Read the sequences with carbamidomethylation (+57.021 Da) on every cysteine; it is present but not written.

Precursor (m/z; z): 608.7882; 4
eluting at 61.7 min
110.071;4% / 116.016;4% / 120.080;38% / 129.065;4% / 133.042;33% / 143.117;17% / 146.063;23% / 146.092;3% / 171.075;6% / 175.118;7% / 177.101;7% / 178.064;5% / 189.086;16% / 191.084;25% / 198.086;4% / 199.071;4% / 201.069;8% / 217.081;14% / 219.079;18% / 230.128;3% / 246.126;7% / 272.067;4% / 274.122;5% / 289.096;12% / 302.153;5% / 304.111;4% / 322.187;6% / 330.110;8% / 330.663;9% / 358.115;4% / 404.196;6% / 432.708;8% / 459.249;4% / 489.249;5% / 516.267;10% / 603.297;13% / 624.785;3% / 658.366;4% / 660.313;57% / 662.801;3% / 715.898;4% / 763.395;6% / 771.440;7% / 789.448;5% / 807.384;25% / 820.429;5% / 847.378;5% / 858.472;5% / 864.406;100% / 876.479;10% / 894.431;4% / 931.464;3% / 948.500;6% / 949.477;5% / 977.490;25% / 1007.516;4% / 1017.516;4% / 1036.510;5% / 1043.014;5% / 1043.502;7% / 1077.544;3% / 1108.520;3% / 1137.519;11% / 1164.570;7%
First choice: MSESGFK[+14.0157]LLCQCLGFGSGHFR (confidence 0.80)
Measured neutral mass: 2431.124 Da
Peak labels: 175.118 (y1 +R), 322.187 (y2 +F), 459.249 (y3 +H), 230.128 (y3^2+), 516.267 (y4 +G), 603.297 (y5 +S), 302.153 (y5^2+), 660.313 (y6 +G), 330.663 (y6^2+), 807.384 (y7 +F), 404.196 (y7^2+), 864.406 (y8 +G), 432.708 (y8^2+), 977.490 (y9 +L), 489.249 (y9^2+), 1137.519 (y10 +C), 1043.014 (y18^2+), 219.079 (b2 +MS), 894.431 (b8), 1007.516 (b9 +L), 847.378 (y8-17), 624.785 (y11-17^2+), 201.069 (b2-18), 330.110 (b3-18), 191.084 (a2), 189.086 (int SE-28), 199.071 (int SE-18), 217.081 (int SE), 246.126 (int LC-28), 274.122 (int LC), 289.096 (int CQ), 304.111 (int SES), 110.071 (imm(H)), 120.080 (imm(F)), 133.042 (imm(C(cam)))

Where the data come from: The material is from Homo sapiens. Experimental condition: material: intervertebral disc; clinical group: degenerative disc disease. The peptides come from proteins digested with trypsin. The instrument in this experiment was Q Exactive HF; ions were fragmented by HCD.